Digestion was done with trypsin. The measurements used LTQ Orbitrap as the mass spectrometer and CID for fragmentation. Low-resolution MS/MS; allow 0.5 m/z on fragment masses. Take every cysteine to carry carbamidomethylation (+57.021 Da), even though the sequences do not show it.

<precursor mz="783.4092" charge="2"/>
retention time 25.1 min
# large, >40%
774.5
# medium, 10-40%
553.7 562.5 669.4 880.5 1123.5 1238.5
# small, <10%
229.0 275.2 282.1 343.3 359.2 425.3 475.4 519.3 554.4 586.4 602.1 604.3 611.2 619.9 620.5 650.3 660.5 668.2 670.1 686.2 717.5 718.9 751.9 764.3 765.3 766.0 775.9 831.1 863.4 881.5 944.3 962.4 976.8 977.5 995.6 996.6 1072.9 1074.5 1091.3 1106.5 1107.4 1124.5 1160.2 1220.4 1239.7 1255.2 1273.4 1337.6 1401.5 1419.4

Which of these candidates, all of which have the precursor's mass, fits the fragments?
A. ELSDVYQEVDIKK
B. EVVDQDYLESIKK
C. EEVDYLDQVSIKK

The answer is B.

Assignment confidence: very strong
Fragment ions:
- 275.2: y2 +KK
- 475.4: y4 +SI
- 604.3: y5 +E
- 717.5: y6 +L
- 359.2: y6^2
- 880.5: y7 +Y
- 995.6: y8 +D
- 1123.5: y9 +Q
- 562.5: y9^2
- 1238.5: y10 +D
- 619.9: y10^2
- 1337.6: y11 +V
- 718.9: y12^2 +V
- 686.2: b6
- 962.4: b8 +YL
- 1091.3: b9 +E
- 586.4: y5-18
- 1106.5: y9-17
- 660.5: y11-18^2
- 668.2: b6-18
- 831.1: b7-18
- 944.3: b8-18
- 669.4: y11^2 or b6-17
- 774.5: parent-18^2
- 881.5: y7 13C
- 996.6: y8 13C
- 1107.4: y9-17 13C
- 1124.5: y9 13C
- 1239.7: y10 13C